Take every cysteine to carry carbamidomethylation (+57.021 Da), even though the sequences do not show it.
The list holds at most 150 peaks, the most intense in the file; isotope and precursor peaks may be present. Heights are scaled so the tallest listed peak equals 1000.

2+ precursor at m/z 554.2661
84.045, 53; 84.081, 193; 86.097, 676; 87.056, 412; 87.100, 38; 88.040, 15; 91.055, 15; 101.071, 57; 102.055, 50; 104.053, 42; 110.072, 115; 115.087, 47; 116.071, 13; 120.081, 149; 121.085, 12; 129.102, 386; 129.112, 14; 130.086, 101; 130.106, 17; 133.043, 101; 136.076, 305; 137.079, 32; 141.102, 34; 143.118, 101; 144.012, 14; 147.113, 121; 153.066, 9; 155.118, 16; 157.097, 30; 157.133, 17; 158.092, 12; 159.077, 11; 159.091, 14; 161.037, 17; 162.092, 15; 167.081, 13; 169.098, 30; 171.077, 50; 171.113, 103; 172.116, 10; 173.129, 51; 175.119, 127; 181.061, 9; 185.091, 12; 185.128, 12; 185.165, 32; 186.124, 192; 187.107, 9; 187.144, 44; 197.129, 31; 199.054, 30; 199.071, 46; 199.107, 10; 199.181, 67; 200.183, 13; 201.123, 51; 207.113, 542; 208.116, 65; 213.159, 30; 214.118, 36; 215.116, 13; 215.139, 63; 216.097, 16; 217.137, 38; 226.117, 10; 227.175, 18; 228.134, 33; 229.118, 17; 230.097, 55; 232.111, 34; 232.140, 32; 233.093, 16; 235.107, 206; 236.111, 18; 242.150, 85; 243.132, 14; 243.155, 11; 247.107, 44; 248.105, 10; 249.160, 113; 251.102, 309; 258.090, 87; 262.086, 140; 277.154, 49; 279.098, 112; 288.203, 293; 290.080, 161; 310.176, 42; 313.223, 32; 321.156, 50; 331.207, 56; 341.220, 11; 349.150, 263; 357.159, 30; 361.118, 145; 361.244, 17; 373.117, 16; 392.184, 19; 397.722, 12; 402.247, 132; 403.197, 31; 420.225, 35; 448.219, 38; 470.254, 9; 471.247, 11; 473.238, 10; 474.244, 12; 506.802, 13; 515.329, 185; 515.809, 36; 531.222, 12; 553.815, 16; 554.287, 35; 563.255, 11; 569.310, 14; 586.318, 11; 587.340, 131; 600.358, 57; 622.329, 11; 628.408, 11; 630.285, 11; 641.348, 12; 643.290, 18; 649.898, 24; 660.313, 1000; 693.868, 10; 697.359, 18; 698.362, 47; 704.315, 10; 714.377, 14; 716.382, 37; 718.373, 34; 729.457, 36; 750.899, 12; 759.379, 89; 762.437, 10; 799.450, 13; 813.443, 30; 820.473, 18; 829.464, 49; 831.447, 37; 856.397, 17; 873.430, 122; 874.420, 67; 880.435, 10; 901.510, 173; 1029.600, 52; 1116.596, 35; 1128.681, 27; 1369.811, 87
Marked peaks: {"175.119": "y1 +R", "288.203": "y2 +L", "563.255": "y4 +CD", "660.313": "y5 +P", "759.379": "y6 +V", "873.430": "y7 +N", "235.107": "b2 +SF", "349.150": "b3 +N", "448.219": "b4 +V", "158.092": "y1-NH3", "643.290": "y5-NH3", "856.397": "y7-NH3", "207.113": "a2", "321.156": "a3", "420.225": "a4", "357.159": "internal VPC", "373.117": "internal PCD", "86.097": "immonium L/I", "87.056": "immonium N", "88.040": "immonium D", "120.081": "immonium F", "129.112": "immonium R", "133.043": "immonium C(cam)", "87.100": "immonium L/I isotope", "121.085": "immonium F isotope", "208.116": "a2 isotope", "236.111": "b2 isotope"}
Call: SFNVPCDLR
Estimated probability: 99%
Chemical formula: C47H74N14O15S
Theoretical neutral mass: 1106.5179 Da
Mass error: -0.2 ppm
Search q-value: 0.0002
Measured neutral mass: 1106.518 Da
Order not fixed by the main ion series: S1-F2, C6-D7

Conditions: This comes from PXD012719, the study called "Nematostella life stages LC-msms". Sample organism: Nematostella vectensis. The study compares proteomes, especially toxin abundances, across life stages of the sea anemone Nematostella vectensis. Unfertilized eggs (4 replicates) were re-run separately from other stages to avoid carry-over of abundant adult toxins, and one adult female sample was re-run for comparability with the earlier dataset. Proteins were proteolysed with trypsin. Source instrument: Q Exactive. The peak lists were processed by MaxQuant, which moves fragments of known charge to their 1+ m/z.